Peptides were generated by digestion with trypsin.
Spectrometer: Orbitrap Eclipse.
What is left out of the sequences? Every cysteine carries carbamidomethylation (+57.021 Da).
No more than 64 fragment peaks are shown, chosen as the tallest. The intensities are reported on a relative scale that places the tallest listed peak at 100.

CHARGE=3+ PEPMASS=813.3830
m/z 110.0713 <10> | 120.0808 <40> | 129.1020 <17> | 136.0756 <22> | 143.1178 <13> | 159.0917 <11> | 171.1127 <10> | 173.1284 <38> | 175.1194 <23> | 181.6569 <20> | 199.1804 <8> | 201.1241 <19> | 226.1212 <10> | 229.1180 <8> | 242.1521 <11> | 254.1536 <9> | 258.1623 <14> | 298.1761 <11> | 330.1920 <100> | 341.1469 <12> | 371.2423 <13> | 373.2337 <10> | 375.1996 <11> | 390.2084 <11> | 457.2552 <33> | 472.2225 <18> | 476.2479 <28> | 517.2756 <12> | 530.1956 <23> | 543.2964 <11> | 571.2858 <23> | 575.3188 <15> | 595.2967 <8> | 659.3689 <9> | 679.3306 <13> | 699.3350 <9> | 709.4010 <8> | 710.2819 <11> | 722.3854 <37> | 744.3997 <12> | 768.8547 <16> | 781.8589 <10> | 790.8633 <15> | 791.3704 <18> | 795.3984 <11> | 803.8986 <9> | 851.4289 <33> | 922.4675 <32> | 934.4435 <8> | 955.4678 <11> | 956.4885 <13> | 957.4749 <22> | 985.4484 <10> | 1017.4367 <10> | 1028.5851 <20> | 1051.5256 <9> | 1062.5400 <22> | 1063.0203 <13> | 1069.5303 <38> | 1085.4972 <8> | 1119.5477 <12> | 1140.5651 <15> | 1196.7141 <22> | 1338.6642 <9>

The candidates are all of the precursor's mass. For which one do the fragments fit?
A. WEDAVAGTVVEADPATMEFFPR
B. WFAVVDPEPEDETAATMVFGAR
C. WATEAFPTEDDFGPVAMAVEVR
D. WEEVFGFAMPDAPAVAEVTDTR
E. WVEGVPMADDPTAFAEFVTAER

E = WVEGVPMADDPTAFAEFVTAER. Matched b and y ions: 1 for A, 2 for B, 1 for C, 1 for D and 14 for E.

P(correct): 99%
Assigned peaks: 175.1194 = y(1), 375.1996 = y(3), 476.2479 = y(4), 575.3188 = y(5), 722.3854 = y(6), 851.4289 = y(7), 922.4675 = y(8), 1069.5303 = y(9), 1140.5651 = y(10), 1338.6642 = y(12), 934.4435 = y(17)++, 472.2225 = b(4), 571.2858 = b(5), 985.4484 = b(9), 1051.5256 = y(9)-H2O, 258.1623 = a(2), 543.2964 = a(5), 530.1956 = internal PMADD, 120.0808 = F immonium, 159.0917 = W immonium